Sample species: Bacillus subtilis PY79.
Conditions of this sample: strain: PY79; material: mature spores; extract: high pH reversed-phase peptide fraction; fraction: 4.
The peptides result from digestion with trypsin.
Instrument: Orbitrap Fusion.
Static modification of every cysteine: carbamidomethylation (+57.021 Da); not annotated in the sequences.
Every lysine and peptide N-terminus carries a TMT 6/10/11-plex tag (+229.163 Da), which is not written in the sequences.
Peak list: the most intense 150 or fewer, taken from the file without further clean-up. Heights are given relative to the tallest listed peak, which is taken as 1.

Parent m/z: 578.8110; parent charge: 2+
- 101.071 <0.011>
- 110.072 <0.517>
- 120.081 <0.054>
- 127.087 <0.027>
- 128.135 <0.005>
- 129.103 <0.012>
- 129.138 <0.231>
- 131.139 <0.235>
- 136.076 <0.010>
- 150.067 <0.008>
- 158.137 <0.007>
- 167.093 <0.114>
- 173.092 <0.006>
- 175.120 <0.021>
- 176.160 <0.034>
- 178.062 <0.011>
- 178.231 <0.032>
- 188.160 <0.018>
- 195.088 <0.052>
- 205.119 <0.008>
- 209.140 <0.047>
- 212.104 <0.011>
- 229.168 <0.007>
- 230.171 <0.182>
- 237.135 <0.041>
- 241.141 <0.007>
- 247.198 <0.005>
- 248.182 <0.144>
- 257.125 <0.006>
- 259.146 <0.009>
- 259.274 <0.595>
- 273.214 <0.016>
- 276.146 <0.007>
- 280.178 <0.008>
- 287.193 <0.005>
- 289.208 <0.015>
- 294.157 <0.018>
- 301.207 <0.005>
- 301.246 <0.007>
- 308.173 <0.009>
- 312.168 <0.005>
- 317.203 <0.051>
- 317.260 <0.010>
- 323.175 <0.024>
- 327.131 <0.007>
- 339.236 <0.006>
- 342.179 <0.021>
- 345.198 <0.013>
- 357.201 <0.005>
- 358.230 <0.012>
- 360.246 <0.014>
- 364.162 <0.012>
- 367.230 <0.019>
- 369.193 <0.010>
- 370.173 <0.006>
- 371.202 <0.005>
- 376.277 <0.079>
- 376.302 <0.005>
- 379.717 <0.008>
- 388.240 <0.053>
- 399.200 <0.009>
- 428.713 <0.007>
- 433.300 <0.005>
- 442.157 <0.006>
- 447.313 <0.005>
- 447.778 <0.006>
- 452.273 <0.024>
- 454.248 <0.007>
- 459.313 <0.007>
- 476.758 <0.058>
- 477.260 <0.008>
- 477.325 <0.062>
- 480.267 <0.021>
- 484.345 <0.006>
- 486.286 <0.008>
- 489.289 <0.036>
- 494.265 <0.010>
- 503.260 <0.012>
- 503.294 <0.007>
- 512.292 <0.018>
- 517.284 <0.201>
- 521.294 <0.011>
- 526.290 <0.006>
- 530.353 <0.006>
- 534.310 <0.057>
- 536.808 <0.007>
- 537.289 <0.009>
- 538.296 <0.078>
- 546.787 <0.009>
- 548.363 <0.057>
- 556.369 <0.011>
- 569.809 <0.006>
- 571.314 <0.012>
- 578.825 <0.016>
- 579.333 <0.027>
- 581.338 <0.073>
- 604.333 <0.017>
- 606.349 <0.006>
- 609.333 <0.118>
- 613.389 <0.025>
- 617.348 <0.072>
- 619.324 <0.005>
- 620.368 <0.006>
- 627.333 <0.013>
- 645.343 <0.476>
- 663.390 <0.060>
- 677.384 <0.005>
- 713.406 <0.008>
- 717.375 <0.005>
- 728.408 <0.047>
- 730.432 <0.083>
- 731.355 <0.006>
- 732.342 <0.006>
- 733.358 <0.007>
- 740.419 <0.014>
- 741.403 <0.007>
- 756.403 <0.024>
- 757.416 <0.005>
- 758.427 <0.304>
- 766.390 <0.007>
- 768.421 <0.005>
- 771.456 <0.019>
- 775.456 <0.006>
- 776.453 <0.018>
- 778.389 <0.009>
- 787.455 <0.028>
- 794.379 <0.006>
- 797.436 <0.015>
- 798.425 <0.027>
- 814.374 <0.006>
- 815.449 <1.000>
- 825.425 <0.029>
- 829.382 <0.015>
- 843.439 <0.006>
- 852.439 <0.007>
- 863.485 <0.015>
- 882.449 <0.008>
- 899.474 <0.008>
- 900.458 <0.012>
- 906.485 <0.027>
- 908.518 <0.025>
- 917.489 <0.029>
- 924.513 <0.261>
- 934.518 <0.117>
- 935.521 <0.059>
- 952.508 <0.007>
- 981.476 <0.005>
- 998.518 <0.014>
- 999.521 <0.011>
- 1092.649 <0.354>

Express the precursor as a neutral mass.
Result 1155.607 Da; calc: (m/z − 1.00728) × 2.

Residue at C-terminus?
It is serine (S).

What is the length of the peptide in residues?
9 residues in total.

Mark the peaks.
815.45: b6 | 110.07: imm(H) | 645.34: b4 | 758.43: b5 | 924.51: a7 | 131.14: reporter | 129.14: reporter | 517.28: b3 | 230.17: cleaved tag | 167.09: internal GH-CO | 730.43: a5 | 617.35: a4 | 476.76: b7 2+ | 388.24: b2 | 195.09: internal GH | 317.20: b1 | 209.14: internal HV-CO | 237.14: internal HV | 489.29: a3 | 787.46: a6 | 798.43: b6-NH3 | 342.18: y3 | 294.16: internal GHV | 797.44: b6-H2O | 289.21: a1 | 360.25: a2 | 740.42: b5-H2O | 627.33: b4-H2O | 101.07: imm(Q) | 308.17: internal LGH | 399.20: y4 | 477.26: b7 2+ isotope | 205.12: y2 | 952.51: b7 | 741.40: b5-NH3 | 526.29: b8 2+ | 569.81: parent-H2O 2+ | 128.14: reporter

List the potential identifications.
SAEQLGHVS
Match confidence: confident

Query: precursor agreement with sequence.
Referenced to the computed m/z of 578.8116, the error is -1.1 ppm.